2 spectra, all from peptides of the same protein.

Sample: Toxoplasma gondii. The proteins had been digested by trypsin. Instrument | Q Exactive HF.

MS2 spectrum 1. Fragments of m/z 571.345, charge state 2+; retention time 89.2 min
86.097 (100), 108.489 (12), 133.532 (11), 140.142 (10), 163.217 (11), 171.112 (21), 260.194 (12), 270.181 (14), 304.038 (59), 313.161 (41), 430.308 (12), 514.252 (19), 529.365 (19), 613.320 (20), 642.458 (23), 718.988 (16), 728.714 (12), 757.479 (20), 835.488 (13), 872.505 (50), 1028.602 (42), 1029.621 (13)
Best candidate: LGVDDIVAVLK
Probability correct: 0.99
Alternatives: n/a
Fragment ions: 86.097 immonium L/I | 872.505 y8 | 1028.602 y10 | 642.458 y6 | 171.112 b2 | 613.320 b6 | 757.479 y7 | 529.365 y5 | 270.181 b3 | 260.194 y2 | 430.308 y4

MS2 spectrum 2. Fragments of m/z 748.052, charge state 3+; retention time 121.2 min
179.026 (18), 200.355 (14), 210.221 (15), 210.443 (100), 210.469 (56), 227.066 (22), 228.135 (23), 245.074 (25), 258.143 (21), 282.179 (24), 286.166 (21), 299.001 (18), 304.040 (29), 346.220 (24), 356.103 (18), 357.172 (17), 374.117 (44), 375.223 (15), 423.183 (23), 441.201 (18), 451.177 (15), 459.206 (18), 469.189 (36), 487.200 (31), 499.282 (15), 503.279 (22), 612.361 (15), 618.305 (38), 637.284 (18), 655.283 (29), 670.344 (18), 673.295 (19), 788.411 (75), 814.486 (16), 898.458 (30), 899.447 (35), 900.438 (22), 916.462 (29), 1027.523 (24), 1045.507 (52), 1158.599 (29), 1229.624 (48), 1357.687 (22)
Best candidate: EDEIVSLVQALEQGLDQVEK
Probability correct: 0.99
Alternatives: n/a
Fragment ions: 788.411 y7 | 1045.507 y9 | 1229.624 y11 | 374.117 b3 | 618.305 y5 | 469.189 b4-18 | 899.447 y8-17 | 487.200 b4 | 898.458 y8-18 | 1158.599 y10 | 655.283 b6-18 | 916.462 y8 | 245.074 b2 | 228.135 int(VQ) | 503.279 y4 | 1357.687 y12 | 227.066 b2-18 | 258.143 y2-18 | 673.295 b6 | 356.103 b3-18 | 459.206 a4 | 670.344 y12-18^2+ | 357.172 int(LDQ) | 375.223 y3

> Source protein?
Uncharacterized protein (TGME49_315270, A0A125YNA3).

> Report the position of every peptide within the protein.
EDEIVSLVQALEQGLDQVEK (574-593), LGVDDIVAVLK (599-609).

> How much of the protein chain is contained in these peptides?
Of the 780 residues in the protein, the peptides cover 31, or 4%.